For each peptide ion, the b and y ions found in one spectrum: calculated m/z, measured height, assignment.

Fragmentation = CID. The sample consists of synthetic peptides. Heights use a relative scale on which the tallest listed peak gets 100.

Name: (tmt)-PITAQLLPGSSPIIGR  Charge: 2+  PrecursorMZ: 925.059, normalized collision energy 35
345.224	1 y3,
440.307	12 b2,
541.355	13 b3,
555.361	6 y5,
612.392	12 b4,
642.393	3 y6,
729.425	2 y7,
740.450	39 b5,
786.447	5 y8,
853.534	54 b6,
883.500	100 y9,
966.619	65 b7,
996.584	30 y10,
1109.668	19 y11,
1120.693	1 b9,
1207.725	2 b10,
1237.726	14 y12,
1294.757	3 b11,
1308.763	14 y13,
1409.811	19 y14,
1504.894	1 b13,
1522.895	2 y15,
1674.999	2 b15

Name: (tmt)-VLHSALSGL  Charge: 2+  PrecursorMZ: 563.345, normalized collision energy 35
189.123	2 y2,
276.155	6 y3,
329.239	3 b1,
333.710	20 b4^2,
369.229	90 b5^2,
389.239	7 y4,
425.771	91 b6^2,
442.323	13 b2,
460.277	100 y5,
469.287	62 b7^2,
497.798	61 b8^2,
547.309	7 y6,
579.382	17 b3,
666.414	11 b4,
684.367	3 y7,
737.451	26 b5,
797.452	1 y8,
850.535	16 b6

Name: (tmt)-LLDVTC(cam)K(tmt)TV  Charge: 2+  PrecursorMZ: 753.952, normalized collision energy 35
343.254	24 b1,
456.338	16 b2,
468.773	1 y6^2,
526.286	3 y7^2,
571.365	100 b3,
576.392	7 y3,
644.889	34 b7^2,
670.434	14 b4,
695.412	46 b8^2,
736.422	24 y4,
771.481	7 b5,
837.470	27 y5,
931.512	4 b6,
936.539	78 y6,
1051.566	25 y7,
1164.650	27 y8

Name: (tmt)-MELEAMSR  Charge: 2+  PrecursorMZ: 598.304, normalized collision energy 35
175.119	6 y1,
262.151	3 y2,
353.681	8 y6^2,
361.211	18 b1,
393.191	3 y3,
464.229	87 y4,
490.253	50 b2,
593.271	1 y5,
603.337	24 b3,
706.355	47 y6,
732.380	100 b4,
803.417	71 b5,
835.398	29 y7,
934.458	35 b6,
1021.490	23 b7

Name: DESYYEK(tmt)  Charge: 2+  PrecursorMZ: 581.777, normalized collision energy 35
245.077	14 b2,
332.109	9 b3,
376.276	43 y1,
416.226	3 y4^2,
459.742	19 y5^2,
495.172	15 b4,
505.318	75 y2,
524.263	1 y6^2,
658.235	30 b5,
668.382	100 y3,
787.278	19 b6,
831.445	17 y4,
918.477	19 y5

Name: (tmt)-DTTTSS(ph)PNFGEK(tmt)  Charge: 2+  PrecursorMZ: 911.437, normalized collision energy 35
345.197	13 b1,
376.276	25 y1,
446.245	4 b2,
505.318	4 y2,
544.255	1 y7^2,
547.292	6 b3,
562.340	17 y3,
648.340	9 b4,
688.818	1 y10^2,
709.408	18 y4,
735.372	9 b5,
739.342	4 y11^2,
823.451	8 y5,
902.371	34 b6,
920.504	100 y6,
1087.502	3 y7,
1113.466	7 b8,
1174.534	3 y8,
1260.535	5 b9,
1275.582	1 y9,
1317.556	1 b10,
1376.630	2 y10,
1446.599	5 b11,
1477.677	6 y11

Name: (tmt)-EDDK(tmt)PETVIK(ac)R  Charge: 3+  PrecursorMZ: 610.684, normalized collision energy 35
175.119	1 y1,
345.224	1 y2,
359.213	3 b1,
458.309	1 y3,
473.766	13 b4^2,
474.240	30 b2,
522.292	2 b5^2,
557.377	2 y4,
586.814	18 b6^2,
589.267	56 b3,
621.393	100 y8^2,
637.337	8 b7^2,
658.425	11 y5,
678.906	36 y9^2,
686.872	20 b8^2,
736.420	7 y10^2,
743.414	13 b9^2,
787.467	2 y6,
828.466	19 b10^2,
884.520	10 y7,
946.525	1 b4

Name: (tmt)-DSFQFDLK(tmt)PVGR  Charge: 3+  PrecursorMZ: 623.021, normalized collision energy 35
175.119	1 y1,
345.197	6 b1,
393.263	3 y5^2,
428.262	12 y4,
432.229	2 b2,
449.805	100 y6^2,
507.319	4 y7^2,
579.298	9 b3,
580.853	6 y8^2,
644.882	1 y9^2,
707.356	7 b4,
718.417	4 y10^2,
720.400	27 b8^2,
761.933	22 y11^2,
768.927	3 b9^2,
785.519	2 y5,
818.461	7 b10^2,
846.972	16 b11^2,
854.425	14 b5,
898.604	3 y6,
969.452	33 b6,
1013.630	1 y7,
1082.536	1 b7,
1160.699	1 y8

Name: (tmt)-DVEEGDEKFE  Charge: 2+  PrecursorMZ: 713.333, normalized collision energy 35
295.129	10 y2,
345.197	5 b1,
423.224	9 y3,
444.266	5 b2,
541.238	2 y9^2,
552.266	26 y4,
566.272	3 b8^2,
573.308	17 b3,
639.806	100 b9^2,
667.293	4 y5,
702.351	20 b4,
724.315	3 y6,
759.372	5 b5,
853.357	6 y7,
874.399	72 b6,
982.400	2 y8,
1003.442	77 b7,
1081.468	4 y9,
1131.537	36 b8,
1278.605	1 b9

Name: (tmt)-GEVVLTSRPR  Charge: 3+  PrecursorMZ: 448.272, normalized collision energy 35
175.119	10 y1,
258.156	6 y4^2,
272.172	22 y2,
287.192	2 b1,
308.680	14 y5^2,
365.222	17 y6^2,
414.756	15 y7^2,
416.234	33 b2,
428.273	8 y3,
464.290	18 y8^2,
515.305	100 y4,
528.812	6 y9^2,
536.322	30 b8^2,
584.848	23 b9^2,
614.371	96 b4,
616.353	35 y5,
727.455	19 b5,
729.437	14 y6,
828.505	4 y7,
915.535	1 b7

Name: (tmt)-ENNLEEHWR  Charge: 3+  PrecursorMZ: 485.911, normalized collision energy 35
175.119	6 y1,
249.632	13 y3^2,
314.154	5 y4^2,
359.213	5 b1,
361.198	36 y2,
378.675	6 y5^2,
435.217	11 y6^2,
473.256	44 b2,
498.257	33 y3,
548.267	17 b7^2,
549.260	4 y8^2,
587.299	100 b3,
627.300	60 y4,
641.307	9 b8^2,
700.383	26 b4,
756.342	57 y5,
829.425	15 b5,
869.426	2 y6,
958.468	9 b6

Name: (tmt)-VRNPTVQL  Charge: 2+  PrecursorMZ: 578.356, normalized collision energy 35
260.160	4 y2,
329.239	2 b1,
359.229	1 y3,
399.245	12 b5^2,
448.779	18 b6^2,
485.340	3 b2,
512.809	100 b7^2,
557.329	11 y5,
599.383	7 b3,
797.483	3 b5,
827.473	3 y7,
896.552	18 b6,
1024.610	1 b7

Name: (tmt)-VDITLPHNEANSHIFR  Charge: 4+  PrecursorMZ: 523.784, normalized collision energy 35
175.119	1 y1,
286.669	6 y4^2,
322.187	10 y2,
329.239	2 b1,
330.185	4 y5^2,
363.181	1 y9^3,
387.206	2 y6^2,
408.867	18 y10^3,
422.725	5 y7^2,
435.271	35 y3,
441.218	100 y11^3,
444.266	23 b2,
478.913	8 y12^3,
487.246	4 y8^2,
503.300	10 b7^2,
512.595	15 y13^3,
544.268	35 y9^2,
550.290	21 y14^3,
553.288	8 b13^3,
557.350	9 b3,
560.322	5 b8^2,
572.330	6 y4,
590.983	5 b14^3,
612.797	31 y10^2,
624.843	10 b9^2,
640.006	21 b15^3,
658.397	31 b4,
659.362	15 y5,
660.361	10 b10^2,
661.323	93 y11^2,
717.383	11 b11^2,
760.899	9 b12^2,
768.389	4 y13^2,
771.481	35 b5,
773.405	8 y6,
829.428	1 b13^2,
844.442	3 y7,
882.445	1 y15^2,
973.485	2 y8,
1087.528	5 y9

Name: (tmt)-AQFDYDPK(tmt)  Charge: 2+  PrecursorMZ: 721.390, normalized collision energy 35
301.207	1 b1,
376.276	4 y1,
429.266	2 b2,
473.328	91 y2,
571.290	1 y7^2,
576.334	2 b3,
691.361	15 b4,
751.419	5 y4,
854.425	2 b5,
866.446	1 y5,
969.452	100 b6,
1013.514	1 y6,
1141.573	1 y7